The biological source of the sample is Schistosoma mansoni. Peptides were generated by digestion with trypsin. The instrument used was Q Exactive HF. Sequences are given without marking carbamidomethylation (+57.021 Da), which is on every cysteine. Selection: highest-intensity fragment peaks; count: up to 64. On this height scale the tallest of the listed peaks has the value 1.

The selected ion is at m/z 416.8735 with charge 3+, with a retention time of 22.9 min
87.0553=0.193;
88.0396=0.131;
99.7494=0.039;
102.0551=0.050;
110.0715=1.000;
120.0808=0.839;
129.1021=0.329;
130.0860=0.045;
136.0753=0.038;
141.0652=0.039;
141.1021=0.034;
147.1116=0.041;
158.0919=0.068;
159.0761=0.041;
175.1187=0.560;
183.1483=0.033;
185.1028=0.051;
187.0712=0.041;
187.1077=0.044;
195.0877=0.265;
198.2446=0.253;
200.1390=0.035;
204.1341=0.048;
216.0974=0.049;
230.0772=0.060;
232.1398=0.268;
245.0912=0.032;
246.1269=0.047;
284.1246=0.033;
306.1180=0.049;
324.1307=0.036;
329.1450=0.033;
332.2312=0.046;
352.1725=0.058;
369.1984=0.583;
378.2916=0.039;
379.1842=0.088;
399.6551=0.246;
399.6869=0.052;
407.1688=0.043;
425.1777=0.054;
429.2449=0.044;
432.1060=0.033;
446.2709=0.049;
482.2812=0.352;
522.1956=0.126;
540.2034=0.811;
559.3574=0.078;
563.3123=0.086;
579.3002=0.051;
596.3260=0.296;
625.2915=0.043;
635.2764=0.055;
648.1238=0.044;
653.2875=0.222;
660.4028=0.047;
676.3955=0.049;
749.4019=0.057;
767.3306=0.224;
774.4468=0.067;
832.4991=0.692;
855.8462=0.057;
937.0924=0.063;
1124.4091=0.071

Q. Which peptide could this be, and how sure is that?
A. HGETDLNIHGR, 0.99

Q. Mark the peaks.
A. 175.1187 = y1, 232.1398 = y2, 369.1984 = y3, 185.1028 = y3 2+, 482.2812 = y4, 596.3260 = y5, 195.0877 = b2, 324.1307 = b3, 425.1777 = b4, 540.2034 = b5, 653.2875 = b6, 767.3306 = b7, 158.0919 = y1-NH3, 352.1725 = y3-NH3, 579.3002 = y5-NH3, 306.1180 = b3-H2O, 407.1688 = b4-H2O, 522.1956 = b5-H2O, 635.2764 = b6-H2O, 625.2915 = a6, 159.0761 = internal GE-CO, 187.0712 = internal GE, 87.0553 = immonium N, 88.0396 = immonium D, 102.0551 = immonium E, 110.0715 = immonium H

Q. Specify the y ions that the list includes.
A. y1, y2, y3, y4 and y5.

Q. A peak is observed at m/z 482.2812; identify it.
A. m/z 482.2812 is identified as y4, representing the last 4 residues (IHGR), charge 1+.

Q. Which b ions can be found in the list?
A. b2, b3, b4, b5, b6 and b7.

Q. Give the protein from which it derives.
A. Putative 6-phosphofructo-2-kinase/fructose-2,6-bisphosph at ase (G4VSL5), residues 243 to 253.